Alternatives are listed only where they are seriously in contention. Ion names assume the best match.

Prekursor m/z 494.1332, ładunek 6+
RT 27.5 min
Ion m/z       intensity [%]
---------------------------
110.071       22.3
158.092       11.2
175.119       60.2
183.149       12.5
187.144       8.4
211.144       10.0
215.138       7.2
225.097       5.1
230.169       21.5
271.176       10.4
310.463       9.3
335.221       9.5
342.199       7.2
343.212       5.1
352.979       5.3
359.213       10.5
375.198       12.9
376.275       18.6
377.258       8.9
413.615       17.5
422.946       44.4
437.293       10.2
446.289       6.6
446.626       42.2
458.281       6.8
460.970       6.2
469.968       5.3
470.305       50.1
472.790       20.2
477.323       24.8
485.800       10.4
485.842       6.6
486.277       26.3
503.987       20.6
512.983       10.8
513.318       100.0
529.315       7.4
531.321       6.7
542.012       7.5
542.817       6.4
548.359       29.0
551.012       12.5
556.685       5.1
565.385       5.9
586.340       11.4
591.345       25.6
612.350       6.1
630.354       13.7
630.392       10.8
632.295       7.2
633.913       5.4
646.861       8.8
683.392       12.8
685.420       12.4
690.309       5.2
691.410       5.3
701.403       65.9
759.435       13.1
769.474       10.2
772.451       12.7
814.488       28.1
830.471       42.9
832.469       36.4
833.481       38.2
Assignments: b8³⁺ at 513.318, b7³⁺ at 470.305, b5³⁺ at 422.946, b6³⁺ at 446.626, y3 at 548.359, y7²⁺ at 486.277, y9²⁺ at 591.345, y2 at 477.323, imm. H at 110.071, tag ion at 230.169, y1 at 376.275, y5 at 772.451, b9³⁺ at 551.012, internal PL-CO at 183.149, y4 at 685.420, b8²⁺ at 769.474, internal PL at 211.144, b4³⁺ at 377.258, y10-NH3²⁺ at 646.861, y8²⁺ at 542.817, b4²⁺ at 565.385, b5²⁺ at 633.913, internal SH at 225.097, y4²⁺ at 343.212
Hits:
1. (tmt)-K(tmt)K(tmt)GQHAAEIQPLAQSHATK(tmt) (99%)
Monoisotopic mass: 2958.7538 Da; Error: +0.6 ppm; Explained intensity: 47%; Bond coverage: 14 of 18; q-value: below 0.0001; Protein: Myoglobin (Mb, P04247); Protein positions: 79-97; Organism: Mus musculus; Measured neutral mass: 2958.756 Da

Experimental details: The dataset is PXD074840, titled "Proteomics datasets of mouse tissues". The sample originates from Mus musculus. Tissue lysis in RIPA, acetone precipitation, trypsin digestion, TMT11plex labelling, ZIC-HILIC glycopeptide enrichment; Vanquish Neo nanoLC, Orbitrap Exploris 240, DDA stepped HCD. Recorded for this sample: strain: C57BL/6N; sex: male and female mixed in TMT set. Cleaved with trypsin. Mass spectrometer Orbitrap Exploris 240, fragmentation HCD.